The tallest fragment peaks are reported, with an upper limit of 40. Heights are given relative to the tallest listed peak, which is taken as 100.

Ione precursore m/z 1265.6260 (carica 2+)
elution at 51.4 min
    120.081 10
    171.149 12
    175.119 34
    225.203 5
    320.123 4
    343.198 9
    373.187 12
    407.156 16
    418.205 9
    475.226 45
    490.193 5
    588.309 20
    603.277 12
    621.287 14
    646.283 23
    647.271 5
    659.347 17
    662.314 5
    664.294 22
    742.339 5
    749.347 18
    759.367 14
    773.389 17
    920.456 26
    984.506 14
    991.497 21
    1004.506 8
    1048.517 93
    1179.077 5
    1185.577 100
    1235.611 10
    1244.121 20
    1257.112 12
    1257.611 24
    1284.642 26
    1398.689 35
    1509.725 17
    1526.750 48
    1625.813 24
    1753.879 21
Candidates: {"[Carbamyl]-LSFGDTLQVQNVHGAFNALGGADR": "likely, 70%"}
Explained peaks:
175.119: y1
418.205: y4
475.226: y5
588.309: y6
659.347: y7
773.389: y8
920.456: y9
991.497: y10
1048.517: y11
1185.577: y12
1284.642: y13
1398.689: y14
1526.750: y15
1625.813: y16
1753.879: y17
984.506: y19++
664.294: b6
1004.506: b9
1509.725: y15-NH3
1179.077: y23-NH3++
373.187: b3-H2O
646.283: b6-H2O
759.367: b7-H2O
1257.112: parent-NH3++
320.123: internal FGD
343.198: internal TLQ
407.156: internal SFGD
120.081: Imm-F
1257.611: parent-NH3++ isotope

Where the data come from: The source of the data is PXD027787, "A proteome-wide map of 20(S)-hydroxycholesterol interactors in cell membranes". The sample material stems from Mus musculus. Conditions of this sample: strain: NIH3T3; material: cell lysate; extract: biotinylated 20(S)-hydroxycholesterol probe pulldown. The proteins underwent trypsin digestion. Method used for fragmentation: HCD.